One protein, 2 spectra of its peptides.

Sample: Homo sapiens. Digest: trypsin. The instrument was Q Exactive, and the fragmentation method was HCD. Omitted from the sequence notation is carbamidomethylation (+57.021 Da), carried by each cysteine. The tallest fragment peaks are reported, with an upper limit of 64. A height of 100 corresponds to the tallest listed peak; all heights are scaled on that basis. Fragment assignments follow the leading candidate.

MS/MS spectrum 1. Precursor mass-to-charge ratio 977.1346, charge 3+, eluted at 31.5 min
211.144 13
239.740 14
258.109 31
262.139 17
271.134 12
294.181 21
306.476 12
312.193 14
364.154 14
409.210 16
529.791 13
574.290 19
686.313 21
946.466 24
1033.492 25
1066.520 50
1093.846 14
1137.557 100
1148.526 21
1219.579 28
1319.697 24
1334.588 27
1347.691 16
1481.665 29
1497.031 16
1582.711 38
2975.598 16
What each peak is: y2 (262.139); y3 (409.210); y5 (686.313); y7 (946.466); y8 (1033.492); y9 (1148.526); y10 (1219.579); y11 (1334.588); y12 (1481.665); y13 (1582.711); b3 (258.109); b10 (1066.520); b11 (1137.557); b13 (1347.691); a13 (1319.697); int. LP (211.144); int. PIT-H2O (294.181); int. PIT (312.193); int. TFD (364.154); int. PITFD (574.290)
Suggested sequence: GAELPREPSEAPITFDADSFLNYFDK (very high, 99%)

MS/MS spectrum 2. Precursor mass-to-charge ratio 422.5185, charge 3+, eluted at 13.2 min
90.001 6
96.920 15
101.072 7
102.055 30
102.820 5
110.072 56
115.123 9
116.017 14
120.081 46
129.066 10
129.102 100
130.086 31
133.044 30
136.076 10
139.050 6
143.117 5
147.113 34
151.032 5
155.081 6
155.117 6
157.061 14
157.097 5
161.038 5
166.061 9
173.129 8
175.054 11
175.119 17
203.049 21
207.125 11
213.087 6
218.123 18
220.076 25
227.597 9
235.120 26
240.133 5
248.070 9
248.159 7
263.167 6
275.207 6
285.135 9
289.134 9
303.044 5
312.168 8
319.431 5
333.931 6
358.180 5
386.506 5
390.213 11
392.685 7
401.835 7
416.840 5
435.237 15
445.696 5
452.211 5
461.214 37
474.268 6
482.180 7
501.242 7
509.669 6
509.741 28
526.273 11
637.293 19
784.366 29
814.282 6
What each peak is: y1 (147.113); y2 (275.207); y3 (435.237); y3++ (218.123); y5 (637.293); y6 (784.366); y6++ (392.685); y7++ (461.214); y8++ (509.741); b2 (248.070); b4 (482.180); y1-H2O (129.102); y1-NH3 (130.086); y7-H2O++ (452.211); a1 (133.044); a2 (220.076); prec-NH3+++ (416.840); int. PH-CO (207.125); int. PH (235.120); int. HF (285.135); int. CK (289.134); imm(H) (110.072); imm(F) (120.081)
Suggested sequence: CSPHFSDCKK (very high, 99%)

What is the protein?
Protein ecdysoneless homolog (ECD, O95905).

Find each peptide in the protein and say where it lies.
CSPHFSDCKK (315-324), GAELPREPSEAPITFDADSFLNYFDK (469-494).

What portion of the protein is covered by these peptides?
That is 36 of 644 residues, so 6%.